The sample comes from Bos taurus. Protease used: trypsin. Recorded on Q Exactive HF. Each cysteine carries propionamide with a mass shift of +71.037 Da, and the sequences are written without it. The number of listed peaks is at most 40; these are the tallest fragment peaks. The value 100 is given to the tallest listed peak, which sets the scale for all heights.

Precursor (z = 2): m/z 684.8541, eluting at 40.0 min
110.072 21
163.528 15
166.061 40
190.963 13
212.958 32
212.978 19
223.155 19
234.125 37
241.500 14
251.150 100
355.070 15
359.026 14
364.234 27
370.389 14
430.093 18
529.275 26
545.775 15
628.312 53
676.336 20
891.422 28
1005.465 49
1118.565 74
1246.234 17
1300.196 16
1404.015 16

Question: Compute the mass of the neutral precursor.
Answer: 1367.694 Da, found by subtracting 1.00728 from the m/z and multiplying the difference by 2.

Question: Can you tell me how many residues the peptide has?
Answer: Number of residues: 12.

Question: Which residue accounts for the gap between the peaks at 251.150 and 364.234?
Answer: Observed 113.084, residue mass 113.084, matched to leucine or isoleucine (L/I).

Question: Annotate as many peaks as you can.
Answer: y(5) 529.275, y(6) +F 676.336, y(8) +SQ 891.422, y(9) +N 1005.465, y(10) +L 1118.565, y(11)++ +H 628.312, b(2) +IH 251.150, b(3) +L 364.234, a(2) 223.155, immonium H 110.072

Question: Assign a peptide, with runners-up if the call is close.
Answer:
1) IHLNSQFPGAER (99%)

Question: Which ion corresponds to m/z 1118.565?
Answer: The signal at m/z 1118.565 corresponds to y(10), namely the last 10 residues (LNSQFPGAER), charge 1+.

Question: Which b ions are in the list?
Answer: b2 and b3.